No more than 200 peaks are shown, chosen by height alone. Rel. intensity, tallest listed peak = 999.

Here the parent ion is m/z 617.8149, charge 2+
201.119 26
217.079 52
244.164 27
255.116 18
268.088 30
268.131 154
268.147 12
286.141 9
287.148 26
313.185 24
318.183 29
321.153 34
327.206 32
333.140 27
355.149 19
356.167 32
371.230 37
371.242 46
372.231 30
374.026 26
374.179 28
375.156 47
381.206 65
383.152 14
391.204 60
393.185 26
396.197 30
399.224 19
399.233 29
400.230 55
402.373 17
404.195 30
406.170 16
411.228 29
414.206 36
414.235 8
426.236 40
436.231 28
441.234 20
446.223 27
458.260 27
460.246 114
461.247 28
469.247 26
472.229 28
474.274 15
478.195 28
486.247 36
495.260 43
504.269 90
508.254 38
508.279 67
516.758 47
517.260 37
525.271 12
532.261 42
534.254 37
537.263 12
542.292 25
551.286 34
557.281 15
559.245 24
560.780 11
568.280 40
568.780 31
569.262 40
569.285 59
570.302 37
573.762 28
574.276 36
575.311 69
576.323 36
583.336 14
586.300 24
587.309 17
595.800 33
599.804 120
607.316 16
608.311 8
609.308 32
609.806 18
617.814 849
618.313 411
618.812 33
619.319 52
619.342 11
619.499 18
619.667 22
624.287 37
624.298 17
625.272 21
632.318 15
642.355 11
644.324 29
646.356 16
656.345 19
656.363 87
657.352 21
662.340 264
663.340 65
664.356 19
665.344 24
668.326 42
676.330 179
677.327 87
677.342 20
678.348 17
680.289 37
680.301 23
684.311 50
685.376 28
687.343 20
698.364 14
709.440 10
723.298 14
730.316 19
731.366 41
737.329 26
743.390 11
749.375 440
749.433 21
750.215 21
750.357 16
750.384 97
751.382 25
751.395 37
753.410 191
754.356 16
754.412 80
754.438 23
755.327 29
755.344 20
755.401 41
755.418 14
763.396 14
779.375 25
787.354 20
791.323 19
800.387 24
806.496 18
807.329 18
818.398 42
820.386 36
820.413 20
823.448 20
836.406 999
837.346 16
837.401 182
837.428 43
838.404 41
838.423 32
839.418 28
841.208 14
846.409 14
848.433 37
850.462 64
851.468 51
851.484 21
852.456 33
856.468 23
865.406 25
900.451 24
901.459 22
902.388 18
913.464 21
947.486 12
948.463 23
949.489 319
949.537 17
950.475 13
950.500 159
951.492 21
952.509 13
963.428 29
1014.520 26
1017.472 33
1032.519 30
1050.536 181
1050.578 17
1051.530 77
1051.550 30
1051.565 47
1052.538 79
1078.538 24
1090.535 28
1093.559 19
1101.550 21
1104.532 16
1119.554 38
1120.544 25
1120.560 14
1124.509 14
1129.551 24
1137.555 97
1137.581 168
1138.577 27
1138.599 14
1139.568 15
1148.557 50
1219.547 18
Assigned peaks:
m/z 217.079: int SE
m/z 268.131: b3-H2O+
m/z 286.141: b3+
m/z 333.140: int SSSA
m/z 381.206: b4-H2O+
m/z 399.224: b4+
m/z 458.260: a5+
m/z 486.247: b5+
m/z 504.269: y4+
m/z 516.758: y10-H2O++
m/z 517.260: y10-H2O++ 13C
m/z 560.780: y11-NH3++
m/z 569.285: y11++
m/z 575.311: y5+
m/z 609.308: parent-NH3++
m/z 609.806: parent-NH3++ 13C
m/z 617.814: parent++
m/z 618.313: parent++ 13C
m/z 618.812: parent++ 13C2
m/z 644.324: y6-H2O+
m/z 662.340: y6+
m/z 663.340: y6+ 13C
m/z 731.366: b8+
m/z 749.375: y7+
m/z 818.398: y8-H2O+
m/z 836.406: y8+
m/z 913.464: b10-H2O+
m/z 949.489: y9+
m/z 950.500: y9+ 13C
m/z 1032.519: y10-H2O+
m/z 1050.536: y10+
m/z 1051.530: y10+ 13C
m/z 1052.538: y10+ 13C2
m/z 1119.554: y11-H2O+
m/z 1120.560: y11-H2O+ 13C
m/z 1137.581: y11+
m/z 1138.577: y11+ 13C
Proposed peptides: {"PSTLSSSALSER": "almost certain"}
Modified residues: none
Chemical formula: C50H87N15O21
Backbone bonds with an ion: 8 of 11
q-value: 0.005
Taxon: Homo sapiens
Stretches of unproven order: L9-R12

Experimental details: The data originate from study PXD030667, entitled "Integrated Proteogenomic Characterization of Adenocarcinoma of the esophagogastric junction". The sample material stems from Homo sapiens. Peptides were generated by digestion with trypsin. Acquired on autoflex.